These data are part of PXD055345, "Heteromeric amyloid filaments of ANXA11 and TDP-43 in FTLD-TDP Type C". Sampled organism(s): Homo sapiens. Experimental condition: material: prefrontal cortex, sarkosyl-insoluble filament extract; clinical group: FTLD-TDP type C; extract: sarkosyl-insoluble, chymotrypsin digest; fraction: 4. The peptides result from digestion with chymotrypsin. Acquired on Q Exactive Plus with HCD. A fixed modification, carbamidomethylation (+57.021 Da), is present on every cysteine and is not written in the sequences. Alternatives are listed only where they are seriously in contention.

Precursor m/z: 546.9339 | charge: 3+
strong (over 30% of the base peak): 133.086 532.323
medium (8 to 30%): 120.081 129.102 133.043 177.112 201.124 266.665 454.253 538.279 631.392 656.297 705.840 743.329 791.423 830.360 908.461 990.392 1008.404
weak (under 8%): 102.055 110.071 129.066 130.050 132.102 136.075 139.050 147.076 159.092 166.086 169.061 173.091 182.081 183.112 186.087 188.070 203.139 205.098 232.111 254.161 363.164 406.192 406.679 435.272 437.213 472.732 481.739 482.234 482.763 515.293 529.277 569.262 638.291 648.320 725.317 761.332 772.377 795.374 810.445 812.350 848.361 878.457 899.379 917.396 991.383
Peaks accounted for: y1 at 166.086, y3 at 435.272, y4 at 532.323, y4++ at 266.665, y5 at 631.392, y6 at 791.423, y7 at 878.457, y11++ at 648.320, y12++ at 705.840, b7 at 761.332, b8 at 848.361, b9 at 1008.404, y4-NH3 at 515.293, b4-H2O at 482.234, b5-H2O at 569.262, b6-H2O at 656.297, b7-H2O at 743.329, b8-H2O at 830.360, b9-H2O at 990.392, b9-NH3 at 991.383, a1 at 102.055, a2 at 201.124, int(PR) at 254.161, imm(F) at 120.081, imm(C(cam)) at 133.043
Match: EVDRSSSSCVPRLF
Reliability: 0.99
Close rivals: none
Modifications: only the fixed ones
Molecular formula: C68H111N21O24S
Error: -2.0 ppm
Matched intensity: 50%
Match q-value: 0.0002
Taxon: Homo sapiens
Precursor neutral mass: 1637.780 Da
Order not shown by the fragments: E1-V2, R4-S7, R12-L13